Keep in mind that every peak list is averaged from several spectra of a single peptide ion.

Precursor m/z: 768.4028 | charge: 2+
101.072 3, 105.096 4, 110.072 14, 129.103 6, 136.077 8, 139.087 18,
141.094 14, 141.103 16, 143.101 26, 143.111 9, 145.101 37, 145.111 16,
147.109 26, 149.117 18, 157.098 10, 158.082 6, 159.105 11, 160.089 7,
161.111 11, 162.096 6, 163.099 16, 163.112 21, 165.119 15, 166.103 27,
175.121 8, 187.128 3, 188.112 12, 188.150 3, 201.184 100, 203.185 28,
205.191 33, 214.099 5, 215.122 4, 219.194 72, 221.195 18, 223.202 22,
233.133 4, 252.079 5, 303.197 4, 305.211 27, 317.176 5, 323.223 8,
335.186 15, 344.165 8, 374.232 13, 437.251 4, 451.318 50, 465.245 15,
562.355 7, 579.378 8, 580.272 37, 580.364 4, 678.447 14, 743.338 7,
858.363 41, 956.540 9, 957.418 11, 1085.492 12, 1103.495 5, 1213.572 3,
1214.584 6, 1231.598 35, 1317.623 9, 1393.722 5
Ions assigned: [(451.318, "y(1) +K(+304.21)"), (579.378, "y(2) +Q"), (678.447, "y(3) +V"), (956.540, "y(5) +YD"), (465.245, "b(1) +(+304.21)-C(+57.02)"), (580.272, "b(2) +D"), (743.338, "b(3) +Y"), (858.363, "b(4) +D"), (1085.492, "b(6) +VQ"), (562.355, "y(2)-17"), (437.251, "a(1)"), (101.072, "immonium Q"), (136.077, "immonium Y"), (305.211, "tag ion")]
Call: (+304.21)-C(+57.02)DYDVQK(+304.21) (confidence 99%)
Chemical formula: C52[13C]14H106N16[15N]2O21S
Calculated monoisotopic mass: 1534.7911 Da
Share of listed intensity explained: 24%
Cleavages seen: 6 of 6
Organism: Escherichia coli
Stretches of unproven order: none

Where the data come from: Organism of origin: Escherichia coli. For these spectra the fragmentation method was HCD.